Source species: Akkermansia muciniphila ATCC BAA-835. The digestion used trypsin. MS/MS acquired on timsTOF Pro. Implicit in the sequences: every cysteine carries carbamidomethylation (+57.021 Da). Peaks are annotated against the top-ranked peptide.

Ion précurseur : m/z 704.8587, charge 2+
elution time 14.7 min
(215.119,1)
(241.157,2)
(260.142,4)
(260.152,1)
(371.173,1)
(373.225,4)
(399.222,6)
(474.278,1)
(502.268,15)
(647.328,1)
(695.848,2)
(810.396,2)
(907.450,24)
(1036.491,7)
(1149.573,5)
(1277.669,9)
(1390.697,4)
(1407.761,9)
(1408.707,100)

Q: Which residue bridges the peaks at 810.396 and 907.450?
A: With a residue mass of 97.053, proline (P) matches the gap of 97.054.

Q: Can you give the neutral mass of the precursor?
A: It comes to 1407.703 Da, via (m/z − 1.00728) × 2.

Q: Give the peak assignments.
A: 260.142: b2, 373.225: b3, 502.268: b4, 647.328: y5, 695.848: parent-H2O++, 810.396: y6, 907.450: y7, 1036.491: y8, 1149.573: y9, 1277.669: y10, 1408.707: parent

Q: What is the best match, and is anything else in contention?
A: MKLEPYTEELR [99%]

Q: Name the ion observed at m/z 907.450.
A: m/z 907.450: y7, the last 7 residues (PYTEELR), charge 1+.

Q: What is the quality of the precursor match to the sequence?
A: By calculation the m/z is 704.8607, which means an error of -2.8 ppm.

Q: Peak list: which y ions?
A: y5, y6, y7, y8, y9 and y10.